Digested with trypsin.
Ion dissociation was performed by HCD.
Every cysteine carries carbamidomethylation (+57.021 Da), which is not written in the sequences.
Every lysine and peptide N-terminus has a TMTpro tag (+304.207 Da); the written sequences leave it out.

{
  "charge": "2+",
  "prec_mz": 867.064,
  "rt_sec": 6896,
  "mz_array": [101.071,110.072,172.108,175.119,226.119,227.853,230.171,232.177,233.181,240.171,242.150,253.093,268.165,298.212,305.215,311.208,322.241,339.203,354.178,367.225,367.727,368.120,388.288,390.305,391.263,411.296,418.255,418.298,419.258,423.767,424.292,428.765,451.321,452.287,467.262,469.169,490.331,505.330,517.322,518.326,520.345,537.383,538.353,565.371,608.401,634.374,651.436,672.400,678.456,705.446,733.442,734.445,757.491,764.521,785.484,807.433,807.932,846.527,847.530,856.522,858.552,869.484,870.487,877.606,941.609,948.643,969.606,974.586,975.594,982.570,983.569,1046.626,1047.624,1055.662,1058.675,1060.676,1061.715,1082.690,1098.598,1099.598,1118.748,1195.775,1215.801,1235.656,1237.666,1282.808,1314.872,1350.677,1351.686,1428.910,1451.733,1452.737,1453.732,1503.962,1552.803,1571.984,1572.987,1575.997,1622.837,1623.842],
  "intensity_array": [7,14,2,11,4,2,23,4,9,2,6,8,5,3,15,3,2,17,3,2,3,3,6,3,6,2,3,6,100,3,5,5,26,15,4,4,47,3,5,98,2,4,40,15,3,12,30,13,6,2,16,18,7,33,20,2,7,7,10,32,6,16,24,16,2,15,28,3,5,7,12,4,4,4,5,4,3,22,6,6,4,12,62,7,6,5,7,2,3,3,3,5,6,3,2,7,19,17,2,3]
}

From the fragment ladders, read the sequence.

The precursor's neutral mass is 1732.113 Da, given m/z 867.064 and charge 2+.

y series | from C-terminus | start H2O + H+ (19.018):
y1 451.321: +432.303 = K(+304.21)
y2 538.353: +87.032 = S
y3 651.436: +113.083 = L/I
y4 764.521: +113.085 = L/I
y5 877.606: +113.085 = L/I
y6 948.643: +71.037 = A
y8 1118.748: +170.105 = perhaps A + V, or G + L/I (order unknown)
y9 1215.801: +97.053 = P
y10 1314.872: +99.071 = V
Going from the last y ion to the whole peptide (MH+): 418.25 = N with the terminal +304.21

b fragments, read from the N-terminus, starting with one proton (1.007):
b1 419.258: +418.251 = N with the terminal +304.21
b2 518.326: +99.068 = V
b4 672.400: +154.074 = perhaps G + P (order unknown)
b5 785.484: +113.084 = L/I
b6 856.522: +71.038 = A
b7 969.606: +113.084 = L/I
b8 1082.690: +113.084 = L/I
b9 1195.775: +113.085 = L/I
b10 1282.808: +87.033 = S
(MH+ - H2O) less the final b ion: 432.30 = K(+304.21)

From b 672.400, y 1118.748 and the neutral mass: 57.02 = G

The peptide comes out as NVPGLAILLSK, calculated mass 1732.111 Da. The masses do not tell L from I, so that choice is not read from the ladders.

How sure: very strong, 99%
Peak identities: 451.321 y1; 538.353 y2; 651.436 y3; 764.521 y4; 877.606 y5; 948.643 y6; 1118.748 y8; 1215.801 y9; 608.401 y9^2; 1314.872 y10; 419.258 b1; 518.326 b2; 672.400 b4; 785.484 b5; 856.522 b6; 969.606 b7; 1082.690 b8; 1195.775 b9; 1282.808 b10; 520.345 y2-H2O; 391.263 a1; 490.331 a2; 757.491 a5; 941.609 a7; 858.552 prec-NH3^2; 242.150 int(GLA); 268.165 int(PGL); 298.212 int(LAI); 339.203 int(PGLA); 411.296 int(LAIL); 452.287 int(PGLAI); 565.371 int(PGLAIL); 305.215 tag ion